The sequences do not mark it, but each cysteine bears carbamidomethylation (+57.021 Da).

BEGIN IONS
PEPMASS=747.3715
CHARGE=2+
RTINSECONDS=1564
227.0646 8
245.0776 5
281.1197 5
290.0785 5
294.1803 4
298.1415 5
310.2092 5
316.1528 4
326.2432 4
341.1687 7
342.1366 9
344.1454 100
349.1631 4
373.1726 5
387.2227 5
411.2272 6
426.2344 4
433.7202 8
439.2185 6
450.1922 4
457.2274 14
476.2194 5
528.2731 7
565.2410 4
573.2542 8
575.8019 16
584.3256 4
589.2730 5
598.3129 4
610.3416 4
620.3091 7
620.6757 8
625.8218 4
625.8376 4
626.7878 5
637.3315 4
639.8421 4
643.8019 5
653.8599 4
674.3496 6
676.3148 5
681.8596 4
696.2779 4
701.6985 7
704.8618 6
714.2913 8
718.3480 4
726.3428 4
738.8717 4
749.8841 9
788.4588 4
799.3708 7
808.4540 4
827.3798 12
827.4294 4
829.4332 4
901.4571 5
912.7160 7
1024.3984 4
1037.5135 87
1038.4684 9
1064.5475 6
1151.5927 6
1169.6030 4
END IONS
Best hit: EDVLPLLMECFK - 0.99
Mods: only the fixed ones | Error: -1.4 ppm | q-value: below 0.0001 | Taxon: Akkermansia muciniphila | Order not fixed by the main ion series: E1-D2, P5-L6, M8-C10, F11-K12
Fragment annotation:
227.06  b2-H2O
245.08  b2
290.08  internal-EC
294.18  y2
310.21  internal-VLP
316.15  a3
344.15  b3
439.22  b4-H2O
457.23  b4
565.24  y4-H2O
575.80  y9 2+
696.28  y5-H2O
714.29  y5
827.38  y6
1037.51  y8

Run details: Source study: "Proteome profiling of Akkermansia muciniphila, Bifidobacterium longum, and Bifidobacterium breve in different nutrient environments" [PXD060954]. Sample organism: Akkermansia muciniphila ATCC BAA-835. Cell pellets lysed in 8 M urea, reduced, FASP alkylation and trypsin digestion, C18 ZipTip desalting; nanoElute C18 (25 cm Aurora) separation on a timsTOF Pro in positive DDA-PASEF mode; spectral counting (NSAF) quantification. Sample conditions: strain: ATCC BAA-835; treatment: monoculture; medium: BHI base medium; material: cell pellet; time: 24 h. Digest: trypsin. Acquisition was done on timsTOF Pro.